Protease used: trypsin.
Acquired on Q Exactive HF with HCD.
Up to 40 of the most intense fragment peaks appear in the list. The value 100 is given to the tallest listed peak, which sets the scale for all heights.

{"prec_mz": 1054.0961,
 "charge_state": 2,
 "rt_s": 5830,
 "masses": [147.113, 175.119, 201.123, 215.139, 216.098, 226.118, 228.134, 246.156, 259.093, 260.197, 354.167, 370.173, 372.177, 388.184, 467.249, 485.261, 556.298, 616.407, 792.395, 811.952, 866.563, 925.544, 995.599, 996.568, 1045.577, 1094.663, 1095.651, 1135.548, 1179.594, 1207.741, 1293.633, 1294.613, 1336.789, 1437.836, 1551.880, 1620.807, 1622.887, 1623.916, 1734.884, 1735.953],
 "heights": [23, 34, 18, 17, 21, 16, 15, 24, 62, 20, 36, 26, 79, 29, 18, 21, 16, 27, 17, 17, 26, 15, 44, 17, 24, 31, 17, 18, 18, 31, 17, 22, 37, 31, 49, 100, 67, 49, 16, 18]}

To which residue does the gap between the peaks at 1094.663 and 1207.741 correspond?
Gap of 113.078 observed, consistent with residue mass 113.084 for leucine or isoleucine (L/I).

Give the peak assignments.
mz,ion
147.113,y1
215.139,internal IT
216.098,internal NT
259.093,b2
260.197,y2
354.167,b3-H2O
372.177,b3
467.249,b4-H2O
485.261,b4
556.298,b5
616.407,y6
811.952,y15²⁺
995.599,y9
1045.577,p-NH3²⁺
1094.663,y10
1207.741,y11
1336.789,y12
1437.836,y13
1551.880,y14
1734.884,b16

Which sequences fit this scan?
EELLANTELVEHITAALIK
Est. probability: 0.90
Competing matches: nothing close

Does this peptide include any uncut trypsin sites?
Zero missed sites.